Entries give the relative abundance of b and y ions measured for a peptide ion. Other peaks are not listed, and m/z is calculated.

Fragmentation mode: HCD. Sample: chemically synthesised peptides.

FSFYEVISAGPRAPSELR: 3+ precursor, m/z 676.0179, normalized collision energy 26
175.119|2 <y1>
235.108|22 <b2>
288.203|8 <y2>
382.176|8 <b3>
463.264|2 <y8^2>
491.775|9 <y9^2>
527.294|7 <y10^2>
545.239|3 <b4>
570.810|23 <y11^2>
601.330|1 <y5>
627.352|41 <y12^2>
672.367|1 <y6>
674.282|3 <b5>
676.886|58 <y13^2>
741.407|100 <y14^2>
773.350|2 <b6>
822.939|100 <y15^2>
886.435|1 <b7>
896.473|66 <y16^2>
939.989|29 <y17^2>

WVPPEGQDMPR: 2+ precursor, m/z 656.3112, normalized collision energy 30
175.119|1 <y1>
272.172|1 <y2>
286.155|3 <b2>
403.212|5 <y3>
465.211|14 <y8^2>
513.737|100 <y9^2>
518.239|1 <y4>
563.271|1 <y10^2>
703.319|2 <y6>
832.362|2 <y7>
929.415|8 <y8>
1026.467|17 <y9>
1125.536|1 <y10>

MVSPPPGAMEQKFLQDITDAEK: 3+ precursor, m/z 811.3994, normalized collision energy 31
147.113|19 <y1>
231.116|31 <b2>
276.155|5 <y2>
318.148|14 <b3>
347.193|17 <y3>
462.219|5 <y4>
563.267|10 <y5>
676.351|10 <y6>
718.375|4 <y12^2>
791.378|11 <y7>
912.446|4 <y16^2>
919.437|7 <y8>
960.972|42 <y17^2>
1009.499|100 <y18^2>
1032.521|12 <y9>
1058.025|38 <y19^2>
1101.541|23 <y20^2>
1179.589|9 <y10>

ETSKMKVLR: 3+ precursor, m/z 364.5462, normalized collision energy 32
175.119|100 <y1>
258.187|6 <y4^2>
288.203|63 <y2>
387.271|68 <y3>
387.755|10 <y6^2>
431.271|19 <y7^2>
481.794|6 <y8^2>
515.366|45 <y4>
646.407|54 <y5>

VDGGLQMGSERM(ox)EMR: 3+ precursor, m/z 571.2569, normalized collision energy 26
175.119|2 <y1>
215.103|20 <b2>
272.124|1 <b3>
306.159|4 <y2>
329.146|1 <b4>
442.230|3 <b5>
477.710|1 <y7^2>
506.221|5 <y8^2>
635.771|33 <y10^2>
692.312|14 <y11^2>
720.823|10 <y12^2>
749.334|100 <y13^2>
806.847|88 <y14^2>

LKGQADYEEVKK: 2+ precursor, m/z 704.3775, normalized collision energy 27
147.113|11 <y1>
242.186|29 <b2>
275.208|15 <y2>
299.208|3 <b3>
374.276|11 <y3>
427.266|6 <b4>
498.303|4 <b5>
503.319|5 <y4>
583.788|17 <y10^2>
613.330|12 <b6>
631.325|7 <b11^2>
632.361|5 <y5>
647.836|43 <y11^2>
776.394|2 <b7>
795.425|17 <y6>
905.436|5 <b8>
910.452|13 <y7>
981.489|19 <y8>
1034.479|13 <b9>
1109.547|7 <y9>
1133.547|25 <b10>
1166.569|100 <y10>
1261.642|9 <b11>

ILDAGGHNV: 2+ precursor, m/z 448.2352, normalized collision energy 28
118.086|2 <y1>
227.175|24 <b2>
342.202|11 <b3>
369.188|9 <y3>
391.693|1 <y8^2>
426.210|3 <y4>
483.231|18 <y5>
554.268|24 <y6>
669.295|100 <y7>
782.379|31 <y8>

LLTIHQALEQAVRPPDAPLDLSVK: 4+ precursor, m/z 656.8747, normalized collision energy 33
147.113|55 <y1>
227.175|65 <b2>
246.181|17 <y2>
333.213|19 <y3>
386.234|29 <y7^2>
389.235|11 <b7^2>
446.297|41 <y4>
561.324|18 <y5>
654.370|16 <y12^2>
674.408|15 <y6>
703.904|57 <y13^2>
728.731|65 <y20^3>
739.422|100 <y14^2>
771.461|29 <y7>
777.462|52 <b7>
800.108|43 <y22^3>
803.452|96 <y15^2>
837.802|15 <y23^3>
842.498|28 <y8>
867.973|78 <y16^2>
890.546|20 <b8>
924.515|17 <y17^2>
960.033|41 <y18^2>
1019.588|16 <b9>
1024.063|26 <y19^2>